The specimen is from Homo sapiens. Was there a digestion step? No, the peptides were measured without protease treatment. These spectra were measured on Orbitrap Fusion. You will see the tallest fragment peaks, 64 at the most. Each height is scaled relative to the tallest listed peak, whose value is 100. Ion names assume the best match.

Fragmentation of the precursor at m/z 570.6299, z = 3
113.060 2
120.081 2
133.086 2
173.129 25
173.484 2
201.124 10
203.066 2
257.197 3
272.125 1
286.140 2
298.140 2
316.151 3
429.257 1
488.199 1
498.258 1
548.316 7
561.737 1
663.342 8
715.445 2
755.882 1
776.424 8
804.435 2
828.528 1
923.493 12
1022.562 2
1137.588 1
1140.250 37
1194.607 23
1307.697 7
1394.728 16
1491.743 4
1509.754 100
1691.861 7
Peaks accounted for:
m/z 548.32: y5
m/z 663.34: y6 +D
m/z 776.42: y7 +L
m/z 923.49: y8 +F
m/z 1022.56: y9 +V
m/z 1137.59: y10 +D
m/z 1194.61: y11 +G
m/z 1307.70: y12 +L
m/z 1394.73: y13 +S
m/z 1509.75: y14 +D
m/z 201.12: b2 +SL
m/z 316.15: b3 +D
m/z 1491.74: y14-H2O
m/z 298.14: b3-H2O
m/z 498.26: b5-H2O
m/z 173.13: a2
m/z 203.07: int(DS)
m/z 272.13: int(GDV)
m/z 286.14: int(LGD)
m/z 429.26: int(SGRK)
m/z 120.08: imm. F
Best candidate: SLDSLGDVFLDSGRKT 0.99
Calculated monoisotopic mass: 1708.8632 Da
Precursor error: +2.7 ppm
Explained intensity: 80%
Bond coverage: 10 of 15
From protein: Nuclear mitotic apparatus protein 1 (NUMA1, Q14980)
Residues: 1789-1804
Organism: Homo sapiens
Order not shown by the fragments: S1-L2, S12-T16